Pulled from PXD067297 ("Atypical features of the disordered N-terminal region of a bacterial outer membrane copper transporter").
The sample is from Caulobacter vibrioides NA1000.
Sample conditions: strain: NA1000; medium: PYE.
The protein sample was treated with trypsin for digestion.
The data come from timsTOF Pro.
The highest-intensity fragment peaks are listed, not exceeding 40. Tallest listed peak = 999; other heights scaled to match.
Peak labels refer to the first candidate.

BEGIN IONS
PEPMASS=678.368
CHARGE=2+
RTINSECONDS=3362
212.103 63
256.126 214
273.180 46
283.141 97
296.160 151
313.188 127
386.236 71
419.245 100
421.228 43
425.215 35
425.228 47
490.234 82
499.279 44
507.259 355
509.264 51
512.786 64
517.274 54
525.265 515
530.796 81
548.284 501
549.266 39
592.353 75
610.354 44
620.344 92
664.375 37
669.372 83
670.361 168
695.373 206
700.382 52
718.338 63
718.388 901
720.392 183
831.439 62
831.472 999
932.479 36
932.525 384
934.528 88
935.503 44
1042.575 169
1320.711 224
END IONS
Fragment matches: 831.472 -> y7; 718.388 -> y6; 525.265 -> b5; 548.284 -> y4; 932.525 -> y8; 507.259 -> b5-H2O; 695.373 -> b7; 1042.575 -> y9-H2O; 296.160 -> b3; 313.188 -> int LAQ; 419.245 -> y3; 620.344 -> b6-H2O; 669.372 -> prec-H2O++; 530.796 -> y9++; 700.382 -> y6-H2O
Proposed sequence: (-17.03)-QLAQTLGIEMLR
P(correct): 0.99
Modified residues: cyclisation to pyroglutamate on the N-terminus; Backbone bonds with an ion: 7 of 11; Source protein: ATP-dependent clp protease ATP-binding subunit ClpA (clpA, A0A0H3C9D6); Species: Caulobacter vibrioides; Residues whose order the peaks leave open: Q1-A3, M10-R12